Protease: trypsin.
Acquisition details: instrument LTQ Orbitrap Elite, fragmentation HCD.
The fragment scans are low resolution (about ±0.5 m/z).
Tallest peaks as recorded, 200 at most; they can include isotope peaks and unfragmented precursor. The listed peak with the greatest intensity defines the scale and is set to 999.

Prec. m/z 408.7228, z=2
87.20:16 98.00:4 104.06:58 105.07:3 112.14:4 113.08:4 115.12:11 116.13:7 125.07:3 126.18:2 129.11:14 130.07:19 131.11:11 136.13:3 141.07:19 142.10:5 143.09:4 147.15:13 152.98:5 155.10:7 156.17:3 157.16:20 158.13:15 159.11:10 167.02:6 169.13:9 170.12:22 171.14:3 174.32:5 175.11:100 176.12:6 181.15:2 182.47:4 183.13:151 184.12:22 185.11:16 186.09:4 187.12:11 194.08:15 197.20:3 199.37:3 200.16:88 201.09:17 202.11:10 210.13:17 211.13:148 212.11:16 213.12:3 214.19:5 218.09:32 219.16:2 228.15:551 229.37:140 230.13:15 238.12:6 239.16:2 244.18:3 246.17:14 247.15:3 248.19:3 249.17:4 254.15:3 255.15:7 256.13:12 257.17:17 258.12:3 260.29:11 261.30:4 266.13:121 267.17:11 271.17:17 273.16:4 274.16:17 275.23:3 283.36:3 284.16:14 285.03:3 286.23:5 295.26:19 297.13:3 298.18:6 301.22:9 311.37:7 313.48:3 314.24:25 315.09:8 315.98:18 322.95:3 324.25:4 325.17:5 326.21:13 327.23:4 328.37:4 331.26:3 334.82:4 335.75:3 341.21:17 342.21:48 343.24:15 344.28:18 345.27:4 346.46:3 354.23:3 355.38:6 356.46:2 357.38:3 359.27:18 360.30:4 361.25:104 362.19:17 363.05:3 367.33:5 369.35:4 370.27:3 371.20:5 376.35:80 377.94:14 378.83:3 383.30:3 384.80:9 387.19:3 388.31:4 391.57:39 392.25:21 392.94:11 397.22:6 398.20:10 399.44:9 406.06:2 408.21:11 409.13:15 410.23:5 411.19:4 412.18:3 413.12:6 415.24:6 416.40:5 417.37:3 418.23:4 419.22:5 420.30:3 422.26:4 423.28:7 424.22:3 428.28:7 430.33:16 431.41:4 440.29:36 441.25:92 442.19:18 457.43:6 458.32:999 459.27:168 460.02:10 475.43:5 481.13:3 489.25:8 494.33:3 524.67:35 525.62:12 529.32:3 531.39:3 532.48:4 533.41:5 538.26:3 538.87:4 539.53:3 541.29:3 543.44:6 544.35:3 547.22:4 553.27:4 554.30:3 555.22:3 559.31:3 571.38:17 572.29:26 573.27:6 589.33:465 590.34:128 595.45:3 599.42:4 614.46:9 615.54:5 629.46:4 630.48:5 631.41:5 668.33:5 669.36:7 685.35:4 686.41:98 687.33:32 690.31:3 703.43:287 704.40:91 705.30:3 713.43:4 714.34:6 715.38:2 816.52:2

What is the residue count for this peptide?
7 residues long.

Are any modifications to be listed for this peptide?
Nope.

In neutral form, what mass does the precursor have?
It comes to 815.431 Da, via (m/z − 1.00728) × 2.

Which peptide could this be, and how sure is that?
LNMPSVR, 99%

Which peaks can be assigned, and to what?
175.11: y1
361.25: y3
458.32: y4
589.33: y5
703.43: y6
228.15: b2
157.16: y1-H2O
440.29: y4-H2O
441.25: y4-NH3
572.29: y5-NH3
686.41: y6-NH3
211.13: b2-NH3
342.21: b3-NH3
200.16: a2
104.06: imm M
362.19: y3 13C
442.19: y4-NH3 13C
459.27: y4 13C
573.27: y5-NH3 13C
590.34: y5 13C
687.33: y6-NH3 13C
704.40: y6 13C

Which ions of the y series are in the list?
y1, y3, y4, y5 and y6.

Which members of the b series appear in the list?
b2.

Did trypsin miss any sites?
Count: 0.

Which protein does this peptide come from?
Arginine biosynthesis bifunctional protein ArgJ (argJ, B8I410, Ruminiclostridium cellulolyticum), residues 120 to 126.